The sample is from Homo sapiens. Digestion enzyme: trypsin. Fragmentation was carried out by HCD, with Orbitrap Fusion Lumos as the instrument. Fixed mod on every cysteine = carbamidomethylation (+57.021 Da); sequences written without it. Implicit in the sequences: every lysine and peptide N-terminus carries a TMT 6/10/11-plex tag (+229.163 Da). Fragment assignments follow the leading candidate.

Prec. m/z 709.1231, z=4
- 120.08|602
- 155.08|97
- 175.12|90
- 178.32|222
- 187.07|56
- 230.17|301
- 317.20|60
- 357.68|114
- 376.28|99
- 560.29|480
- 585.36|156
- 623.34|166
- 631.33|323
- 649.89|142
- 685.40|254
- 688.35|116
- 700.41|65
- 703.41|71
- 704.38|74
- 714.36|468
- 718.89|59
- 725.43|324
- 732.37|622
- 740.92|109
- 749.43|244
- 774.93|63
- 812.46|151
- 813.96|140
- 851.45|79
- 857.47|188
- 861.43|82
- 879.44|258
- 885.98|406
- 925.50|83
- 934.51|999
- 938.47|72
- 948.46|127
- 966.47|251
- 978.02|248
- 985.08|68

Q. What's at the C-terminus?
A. R = arginine.

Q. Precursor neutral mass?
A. 2832.463 Da, the result of (m/z minus 1.00728) times 4.

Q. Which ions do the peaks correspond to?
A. 175.12 = y1 +R, 725.43 = y7, 812.46 = y8 +S, 585.36 = y9^2 +K, 649.89 = y10^2 +E, 685.40 = y11^2 +A, 749.43 = y12^2 +Q, 813.96 = y13^2 +E, 857.47 = y14^2 +S, 885.98 = y15^2 +G, 934.51 = y16^2 +P, 623.34 = y16^3, 978.02 = y17^2 +S, 317.20 = b1 +S, 560.29 = b3 +QD, 631.33 = b4 +A, 732.37 = b5 +T, 879.44 = b6 +F, 966.47 = b7 +S, 740.92 = y12-NH3^2, 925.50 = y16-H2O^2, 714.36 = b5-H2O, 861.43 = b6-H2O, 948.46 = b7-H2O, 704.38 = a5, 851.45 = a6, 155.08 = internal-PG, 187.07 = internal-DA, 120.08 = immonium F, 230.17 = cleaved tag

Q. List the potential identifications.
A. SQDATFSPGSEQAEKSPGPIVSR
Probability correct: 99%

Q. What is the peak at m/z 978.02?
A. The peak at m/z 978.02 belongs to y17^2, i.e. the last 17 residues (SPGSEQAEKSPGPIVSR), charge 2+.